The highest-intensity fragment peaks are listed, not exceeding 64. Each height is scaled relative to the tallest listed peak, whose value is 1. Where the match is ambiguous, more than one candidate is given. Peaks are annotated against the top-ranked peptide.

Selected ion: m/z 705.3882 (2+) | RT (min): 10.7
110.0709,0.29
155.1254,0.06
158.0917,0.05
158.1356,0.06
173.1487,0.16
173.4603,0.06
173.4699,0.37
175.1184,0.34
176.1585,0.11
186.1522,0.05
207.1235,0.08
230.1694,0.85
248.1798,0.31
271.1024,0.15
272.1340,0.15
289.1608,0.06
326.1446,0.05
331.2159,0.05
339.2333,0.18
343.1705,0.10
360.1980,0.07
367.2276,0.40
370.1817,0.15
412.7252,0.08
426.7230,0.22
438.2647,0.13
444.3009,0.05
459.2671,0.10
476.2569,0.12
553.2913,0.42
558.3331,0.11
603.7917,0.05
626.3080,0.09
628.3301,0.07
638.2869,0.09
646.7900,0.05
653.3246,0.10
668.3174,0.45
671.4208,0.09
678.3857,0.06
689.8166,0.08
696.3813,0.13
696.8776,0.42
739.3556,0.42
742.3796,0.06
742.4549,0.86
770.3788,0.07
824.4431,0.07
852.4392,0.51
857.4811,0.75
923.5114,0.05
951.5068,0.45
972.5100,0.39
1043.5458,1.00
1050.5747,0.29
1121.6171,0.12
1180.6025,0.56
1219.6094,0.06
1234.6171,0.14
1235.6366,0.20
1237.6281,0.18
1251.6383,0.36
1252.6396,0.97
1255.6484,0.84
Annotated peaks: 175.12: y1 +R; 289.16: y2 +N; 360.20: y3 +A; 459.27: y4 +V; 558.33: y5 +V; 671.42: y6 +I; 742.45: y7 +A; 857.48: y8 +D; 972.51: y9 +D; 1043.55: y10 +A; 367.23: b1 +[TMT6plex]-H; 438.26: b2 +A; 553.29: b3 +D; 668.32: b4 +D; 739.36: b5 +A; 370.18: b5^2; 852.44: b6 +I; 426.72: b6^2; 951.51: b7 +V; 476.26: b7^2; 1050.57: b8 +V; 1121.62: b9 +A; 158.09: y1-NH3; 272.13: y2-NH3; 343.17: y3-NH3; 339.23: a1; 824.44: a6; 923.51: a7; 696.38: prec-H2O^2; 696.88: prec-NH3^2; 110.07: imm(H); 230.17: intact tag
Peptide matches:
#1 [TMT6plex]-HADDAIVVANR | secure
Precursor error: -0.5 ppm
Bond coverage: 10 of 10
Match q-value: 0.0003
Protein match: Tetratricopeptide repeat and J domain-containing co-chaperone DNJ1 (CTHT_0048310, G0SAZ2)
Residues the ladder does not order: none

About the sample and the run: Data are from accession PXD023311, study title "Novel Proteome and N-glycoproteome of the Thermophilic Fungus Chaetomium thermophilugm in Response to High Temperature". Taxon: Thermochaetoides thermophila. Recorded for this sample: strain: CGMCC 3.17990; material: mycelium; medium: CCM medium; time: 3 days growth; temperature: 30, 50 and 55 °C mixed in one TMT set; fraction: 7. The proteins were cleaved with trypsin. Instrument: Q Exactive Plus; fragmentation: HCD.